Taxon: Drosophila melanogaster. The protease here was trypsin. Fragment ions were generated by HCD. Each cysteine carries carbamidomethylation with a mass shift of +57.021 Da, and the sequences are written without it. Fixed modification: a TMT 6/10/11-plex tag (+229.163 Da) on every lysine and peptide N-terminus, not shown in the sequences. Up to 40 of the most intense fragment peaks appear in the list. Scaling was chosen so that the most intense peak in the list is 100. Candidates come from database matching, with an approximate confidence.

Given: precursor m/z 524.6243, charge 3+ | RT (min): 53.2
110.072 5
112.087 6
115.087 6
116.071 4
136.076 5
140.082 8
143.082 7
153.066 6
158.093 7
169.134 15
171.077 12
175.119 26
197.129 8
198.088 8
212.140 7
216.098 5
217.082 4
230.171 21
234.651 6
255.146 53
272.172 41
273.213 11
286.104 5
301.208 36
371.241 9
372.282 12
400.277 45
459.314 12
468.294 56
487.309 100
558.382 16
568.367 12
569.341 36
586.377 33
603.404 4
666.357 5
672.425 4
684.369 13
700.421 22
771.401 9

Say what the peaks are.
175.119 -> y1, 272.172 -> y2, 371.241 -> y3, 468.294 -> y4, 234.651 -> y4++, 569.341 -> y5, 684.369 -> y6, 771.401 -> y7, 301.208 -> b1, 400.277 -> b2, 487.309 -> b3, 586.377 -> b4, 700.421 -> b5, 158.093 -> y1-NH3, 255.146 -> y2-NH3, 666.357 -> y6-H2O, 568.367 -> b4-H2O, 273.213 -> a1, 372.282 -> a2, 459.314 -> a3, 558.382 -> a4, 672.425 -> a5, 169.134 -> int PV-CO, 197.129 -> int PV, 198.088 -> int NT-H2O, 216.098 -> int NT, 217.082 -> int DT, 112.087 -> imm. R-NH3, 230.171 -> tag ion

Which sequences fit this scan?
AVSVNTSDTPVPR 0.99

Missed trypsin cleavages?
No, none.

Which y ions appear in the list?
y1, y2, y3, y4, y5, y6 and y7.

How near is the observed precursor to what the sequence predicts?
Calculated m/z 524.6245 implies an error of -0.4 ppm.